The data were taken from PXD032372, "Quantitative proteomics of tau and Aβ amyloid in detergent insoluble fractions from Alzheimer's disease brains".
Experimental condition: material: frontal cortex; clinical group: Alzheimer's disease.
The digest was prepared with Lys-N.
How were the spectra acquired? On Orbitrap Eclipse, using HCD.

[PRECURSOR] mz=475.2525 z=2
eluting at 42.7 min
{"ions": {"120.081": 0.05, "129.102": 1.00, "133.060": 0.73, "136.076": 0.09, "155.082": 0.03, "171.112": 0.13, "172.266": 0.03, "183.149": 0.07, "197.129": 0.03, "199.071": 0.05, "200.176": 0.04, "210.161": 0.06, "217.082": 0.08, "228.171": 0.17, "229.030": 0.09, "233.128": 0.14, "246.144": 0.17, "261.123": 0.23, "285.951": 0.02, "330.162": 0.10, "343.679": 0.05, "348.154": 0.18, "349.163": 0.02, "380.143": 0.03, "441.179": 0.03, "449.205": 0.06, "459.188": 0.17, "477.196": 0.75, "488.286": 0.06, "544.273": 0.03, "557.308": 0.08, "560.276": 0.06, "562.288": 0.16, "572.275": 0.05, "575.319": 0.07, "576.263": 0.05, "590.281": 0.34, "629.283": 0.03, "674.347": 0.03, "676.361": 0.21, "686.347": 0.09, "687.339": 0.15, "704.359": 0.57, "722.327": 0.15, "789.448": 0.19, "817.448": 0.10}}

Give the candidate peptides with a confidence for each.
KVPYSELGG - 99%

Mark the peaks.
477.196	PYSE internal
133.060	y2
704.359	b6
590.281	PYSEL internal
676.361	a6
789.448	a7
348.154	PYS internal
246.144	y3
228.171	b2
722.327	y7
687.339	b6-NH3
817.448	b7
686.347	b6-H2O
136.076	immonium Y
557.308	b5-H2O
575.319	b5
488.286	b4
210.161	b2-H2O
343.679	b6-H2O 2+
200.176	a2
380.143	YSE internal

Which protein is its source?
Synaptotagmin-1 (SYT1, P21579), residues 214 to 222.

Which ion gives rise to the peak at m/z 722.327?
Identity of m/z 722.327: y7 - the last 7 residues (PYSELGG), charge 1+.